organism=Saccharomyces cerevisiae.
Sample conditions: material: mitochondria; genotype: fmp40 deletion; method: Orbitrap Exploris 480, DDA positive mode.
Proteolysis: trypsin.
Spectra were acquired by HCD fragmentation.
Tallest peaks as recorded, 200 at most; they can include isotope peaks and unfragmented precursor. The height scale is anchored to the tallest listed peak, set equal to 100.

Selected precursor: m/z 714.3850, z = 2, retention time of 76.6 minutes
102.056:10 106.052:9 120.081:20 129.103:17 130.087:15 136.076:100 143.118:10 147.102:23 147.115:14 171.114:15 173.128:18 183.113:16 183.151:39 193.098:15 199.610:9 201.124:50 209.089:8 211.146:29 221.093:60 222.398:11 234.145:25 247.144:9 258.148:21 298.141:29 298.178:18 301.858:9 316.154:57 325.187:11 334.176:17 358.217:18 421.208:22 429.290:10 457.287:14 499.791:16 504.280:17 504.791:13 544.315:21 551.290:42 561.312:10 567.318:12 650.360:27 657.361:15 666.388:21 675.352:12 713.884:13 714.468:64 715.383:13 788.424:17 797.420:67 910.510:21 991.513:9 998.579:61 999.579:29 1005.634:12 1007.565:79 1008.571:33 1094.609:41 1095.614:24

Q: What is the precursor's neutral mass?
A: First m/z − 1.00728, then × 2: 1426.755 Da.

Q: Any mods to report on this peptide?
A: None to report.

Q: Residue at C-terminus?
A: Residue: lysine (K).

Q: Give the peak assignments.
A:
147.12  y1 +K
234.15  y2 +S
551.29  y5 +SMV
650.36  y6 +V
797.42  y7 +F
910.51  y8 +L
1007.57  y9 +P
504.28  y9^2
1094.61  y10 +S
221.09  b2 +YG
334.18  b3 +I
421.21  b4 +S
129.10  y1-H2O
130.09  y1-NH3
193.10  a2
143.12  internal-GI-CO
171.11  internal-GI
173.13  internal-IS-CO
183.11  internal-IS-H2O
183.15  internal-PL-CO
201.12  internal-IS
211.15  internal-PL
247.14  internal-FV
258.15  internal-GIS
298.18  internal-ISP
358.22  internal-PLF
544.32  internal-PLFVS
675.35  internal-PLFVSM
120.08  F immonium
136.08  Y immonium
1008.57  y9 isotope
1095.61  y10 isotope

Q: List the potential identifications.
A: YGISPLFVSMVSK
Certainty: 99%

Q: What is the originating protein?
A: Large ribosomal subunit protein mL58 (MRPL20, P22354), residues 142 to 154.

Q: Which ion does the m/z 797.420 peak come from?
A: The ion at m/z 797.420 is y7, corresponding to the last 7 residues (FVSMVSK), charge 1+.

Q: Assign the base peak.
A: Peak m/z 136.076 -> Y immonium: the immonium ion of tyrosine.